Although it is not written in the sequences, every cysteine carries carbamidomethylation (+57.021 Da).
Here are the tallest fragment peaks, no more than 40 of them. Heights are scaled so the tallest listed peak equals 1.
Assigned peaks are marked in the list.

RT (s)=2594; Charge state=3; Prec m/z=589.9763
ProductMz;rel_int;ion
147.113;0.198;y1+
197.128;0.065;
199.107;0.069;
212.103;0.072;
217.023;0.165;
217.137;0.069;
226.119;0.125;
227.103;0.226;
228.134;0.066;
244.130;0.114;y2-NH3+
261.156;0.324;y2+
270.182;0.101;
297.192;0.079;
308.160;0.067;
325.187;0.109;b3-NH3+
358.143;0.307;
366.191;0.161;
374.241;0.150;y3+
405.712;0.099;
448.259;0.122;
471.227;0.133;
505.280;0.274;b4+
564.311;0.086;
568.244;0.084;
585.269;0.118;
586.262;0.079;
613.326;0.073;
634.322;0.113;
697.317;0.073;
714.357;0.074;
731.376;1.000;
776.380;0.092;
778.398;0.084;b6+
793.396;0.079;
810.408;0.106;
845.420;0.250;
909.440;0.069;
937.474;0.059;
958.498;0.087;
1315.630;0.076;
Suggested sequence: VNKYICEKIMDINK
ID confidence: 90%
Not ruled out: none in contention
Precursor error: +0.7 ppm
Share of listed intensity explained: 22%
Bonds covered: 5 of 13
Protein: BEN domain-containing protein 5 (BEND5, F1MFD0)
Protein positions: 393-406
Precursor neutral mass: 1766.907 Da
Residues whose order the peaks leave open: V1-Y4, I5-C6, E7-D11

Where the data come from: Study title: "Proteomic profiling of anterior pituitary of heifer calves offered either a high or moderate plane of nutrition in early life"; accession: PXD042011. Species of origin: Bos taurus. Sample details: material: anterior pituitary; time: 21 weeks of age. The proteins had been digested by trypsin. Precursors were fragmented using HCD; instrument: Q Exactive HF.